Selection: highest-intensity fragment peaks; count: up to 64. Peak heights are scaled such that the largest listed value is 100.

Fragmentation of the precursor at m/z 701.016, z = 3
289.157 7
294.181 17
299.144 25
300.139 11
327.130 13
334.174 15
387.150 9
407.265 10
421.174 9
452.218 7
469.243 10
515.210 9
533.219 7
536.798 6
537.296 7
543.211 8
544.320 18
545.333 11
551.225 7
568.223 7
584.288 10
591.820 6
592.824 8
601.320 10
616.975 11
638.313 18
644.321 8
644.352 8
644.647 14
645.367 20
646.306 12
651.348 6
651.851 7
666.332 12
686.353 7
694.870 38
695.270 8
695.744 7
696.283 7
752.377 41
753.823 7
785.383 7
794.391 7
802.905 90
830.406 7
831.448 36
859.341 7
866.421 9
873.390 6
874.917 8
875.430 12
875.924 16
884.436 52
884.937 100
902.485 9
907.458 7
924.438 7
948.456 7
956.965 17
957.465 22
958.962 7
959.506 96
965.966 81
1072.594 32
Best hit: AVYYTDSTQLGAWTHLFK, probability 0.99
Monoisotopic mass: 2100.0316 Da | Bonds covered: 14 of 17 | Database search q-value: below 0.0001 | Measured neutral mass: 2100.026 Da | Residues whose order the peaks leave open: A1-V2, T8-Q9, F17-K18
Identified fragments: 294.18 (y2), 407.27 (y3), 544.32 (y4), 645.37 (y5), 831.45 (y6), 902.49 (y7), 959.51 (y8), 1072.59 (y9), 536.80 (y9^2), 651.35 (y11^2), 694.87 (y12^2), 752.38 (y13^2), 802.91 (y14^2), 884.44 (y15^2), 965.97 (y16^2), 334.17 (b3), 591.82 (y10-H2O^2), 686.35 (y12-NH3^2), 794.39 (y14-NH3^2), 875.43 (y15-H2O^2), 875.92 (y15-NH3^2), 956.97 (y16-H2O^2), 957.47 (y16-NH3^2), 327.13 (internal-YY), 537.30 (y9^2 M+1), 651.85 (y11^2 M+1), 884.94 (y15^2 M+1)

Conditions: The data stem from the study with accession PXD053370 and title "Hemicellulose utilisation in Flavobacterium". Sample organism: Flavobacterium sp. F52. Conditions of this sample: strain: DSM2064 (UW101); material: whole cells; medium: minimal A medium with xyloglucan. Proteolysis was carried out with trypsin. MS/MS acquired on Orbitrap Fusion.